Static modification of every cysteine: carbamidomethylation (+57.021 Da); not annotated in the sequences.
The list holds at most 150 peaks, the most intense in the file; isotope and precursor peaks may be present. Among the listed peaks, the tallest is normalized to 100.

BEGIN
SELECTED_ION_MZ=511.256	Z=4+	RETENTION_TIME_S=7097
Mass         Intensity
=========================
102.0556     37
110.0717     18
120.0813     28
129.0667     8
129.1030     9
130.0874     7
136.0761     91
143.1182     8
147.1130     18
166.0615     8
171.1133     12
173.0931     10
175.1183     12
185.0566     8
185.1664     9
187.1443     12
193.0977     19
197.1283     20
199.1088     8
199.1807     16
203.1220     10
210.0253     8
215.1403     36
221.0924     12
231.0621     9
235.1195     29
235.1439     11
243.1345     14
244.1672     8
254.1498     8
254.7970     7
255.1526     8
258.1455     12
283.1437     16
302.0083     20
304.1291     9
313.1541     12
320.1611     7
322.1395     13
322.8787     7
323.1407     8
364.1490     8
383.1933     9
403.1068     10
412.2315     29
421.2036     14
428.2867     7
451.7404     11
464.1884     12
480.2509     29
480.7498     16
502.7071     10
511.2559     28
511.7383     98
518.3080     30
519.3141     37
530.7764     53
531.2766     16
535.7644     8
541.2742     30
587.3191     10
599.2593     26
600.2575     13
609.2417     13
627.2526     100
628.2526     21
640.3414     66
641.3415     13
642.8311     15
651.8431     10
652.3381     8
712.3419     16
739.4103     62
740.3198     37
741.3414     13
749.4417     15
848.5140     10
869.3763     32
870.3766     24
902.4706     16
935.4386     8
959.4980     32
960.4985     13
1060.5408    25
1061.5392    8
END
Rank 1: PHYDGGLEITGYVVEHQK [high, 99%]
Mods: none
Taxon: Homo sapiens
Measured neutral mass: 2040.995 Da
Order not shown by the fragments: P1-H2, Y3-G6, H16-Q17
Peak labels: 147.1130 (y1); 412.2315 (y3); 541.2742 (y4); 640.3414 (y5); 739.4103 (y6); 902.4706 (y7); 451.7404 (y7++); 959.4980 (y8); 480.2509 (y8++); 1060.5408 (y9); 530.7764 (y9++); 587.3191 (y10++); 651.8431 (y11++); 235.1195 (b2); 627.2526 (b6); 869.3763 (b8); 129.1030 (y1-H2O); 130.0874 (y1-NH3); 258.1455 (y2-NH3); 642.8311 (y11-H2O++); 609.2417 (b6-H2O); 599.2593 (a6); 511.2559 (prec++++); 143.1182 (int. GL-CO); 171.1133 (int. GL); 187.1443 (int. IT-CO); 193.0977 (int. GY-CO); 197.1283 (int. IT-H2O); 215.1403 (int. IT); 221.0924 (int. GY); 243.1345 (int. LE); 304.1291 (int. TGY-H2O); 320.1611 (int. GYV); 322.1395 (int. TGY); 102.0556 (immonium E); 110.0717 (immonium H); 136.0761 (immonium Y); 480.7498 (y8++ isotope); 531.2766 (y9++ isotope); 600.2575 (a6 isotope); 628.2526 (b6 isotope); 641.3415 (y5 isotope); 870.3766 (b8 isotope); 960.4985 (y8 isotope); 1061.5392 (y9 isotope)

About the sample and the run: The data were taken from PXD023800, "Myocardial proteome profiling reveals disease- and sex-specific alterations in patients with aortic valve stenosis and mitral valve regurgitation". Sample organism: Homo sapiens. Conditions of this sample: run type: pooled QC; method: Q Exactive HF-X, label-free data-dependent acquisition, unfractionated. Enzyme: trypsin. Dissociation method: HCD.